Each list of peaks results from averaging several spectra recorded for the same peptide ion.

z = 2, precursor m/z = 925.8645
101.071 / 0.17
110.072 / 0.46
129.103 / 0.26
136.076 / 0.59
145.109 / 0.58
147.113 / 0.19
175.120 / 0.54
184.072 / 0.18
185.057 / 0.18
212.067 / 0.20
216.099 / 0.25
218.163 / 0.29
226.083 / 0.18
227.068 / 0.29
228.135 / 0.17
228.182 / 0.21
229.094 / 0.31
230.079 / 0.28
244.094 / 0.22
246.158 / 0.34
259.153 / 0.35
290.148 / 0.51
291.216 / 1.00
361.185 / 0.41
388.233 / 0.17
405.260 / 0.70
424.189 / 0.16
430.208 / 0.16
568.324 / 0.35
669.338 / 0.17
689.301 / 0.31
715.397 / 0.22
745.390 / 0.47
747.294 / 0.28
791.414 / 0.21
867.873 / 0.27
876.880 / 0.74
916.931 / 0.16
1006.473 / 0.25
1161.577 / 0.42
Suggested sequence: [iTRAQ4plex]-TDS[Phospho]SDDMC[Carbamidomethyl]FYNK[iTRAQ4plex]
Match probability: 0.75
Lower-ranked matches: [iTRAQ4plex]-TDSS[Phospho]DDMC[Carbamidomethyl]FYNK[iTRAQ4plex], probability 0.25
Peak annotations for the first candidate:
imm. Y	136.076
tag ion	145.109
a1+	218.163
b1+	246.158
y1+	291.216
b2+	361.185
y2-NH3+	388.233
y2+	405.260
b3-H3PO4+	430.208
y3+	568.324
y4+	715.397
b6-H3PO4+	747.294
prec-H3PO4++	876.880
y6+	1006.473

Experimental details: organism=Plasmodium falciparum. The spectra were recorded with HCD fragmentation.